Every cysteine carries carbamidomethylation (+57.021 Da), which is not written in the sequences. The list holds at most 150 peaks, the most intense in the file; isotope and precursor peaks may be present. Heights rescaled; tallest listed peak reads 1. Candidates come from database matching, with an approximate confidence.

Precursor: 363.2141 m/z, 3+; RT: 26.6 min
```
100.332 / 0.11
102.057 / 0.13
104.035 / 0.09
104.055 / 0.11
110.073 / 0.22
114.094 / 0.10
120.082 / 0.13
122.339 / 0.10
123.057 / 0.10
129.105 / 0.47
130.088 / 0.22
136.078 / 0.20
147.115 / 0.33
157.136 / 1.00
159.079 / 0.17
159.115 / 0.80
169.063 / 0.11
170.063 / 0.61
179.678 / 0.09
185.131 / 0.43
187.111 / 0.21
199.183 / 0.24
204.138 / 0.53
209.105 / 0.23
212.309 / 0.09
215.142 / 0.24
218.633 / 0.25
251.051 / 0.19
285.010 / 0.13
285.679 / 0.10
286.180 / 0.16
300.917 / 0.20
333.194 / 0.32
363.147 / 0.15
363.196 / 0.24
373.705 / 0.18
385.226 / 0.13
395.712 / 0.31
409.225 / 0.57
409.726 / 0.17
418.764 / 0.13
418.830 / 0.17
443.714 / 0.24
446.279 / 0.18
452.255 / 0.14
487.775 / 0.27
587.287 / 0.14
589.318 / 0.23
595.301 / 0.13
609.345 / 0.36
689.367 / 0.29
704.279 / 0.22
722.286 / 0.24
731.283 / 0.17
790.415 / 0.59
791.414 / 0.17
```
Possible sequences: {"IALTGNKADGK": 0.99}
Mods: none | Chemical formula: C46H82N14O16 | Calculated monoisotopic mass: 1086.6033 Da | Precursor mass error: +15.7 ppm | Intensity explained: 37% | Backbone bonds with an ion: 6 of 10 | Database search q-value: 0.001 | Source protein: Large ribosomal subunit protein uL13 (rplM, A0A1D2KUI6) | Position in protein: 63-73 | Protein's organism: Brochothrix thermosphacta | Neutral mass: 1086.620 Da | Residues whose order the peaks leave open: G5-D9
Identified fragments:
- y1-H2O, 129.11
- y1-NH3, 130.09
- y1, 147.12
- a2, 157.14
- b2, 185.13
- y2-NH3, 187.11
- y2, 204.14
- internal ALT, 286.18
- y8(2+), 395.71
- y9(2+), 452.26
- y10(2+), 487.78
- y7, 689.37
- y8, 790.42
- y8+i, 791.41

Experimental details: Conditions of this sample: material: bacterial cells; medium: meat simulation medium; time: exponential growth phase. The protein sample was treated with trypsin for digestion. The fragmentation method was HCD, and the measurements were made on Q Exactive HF-X.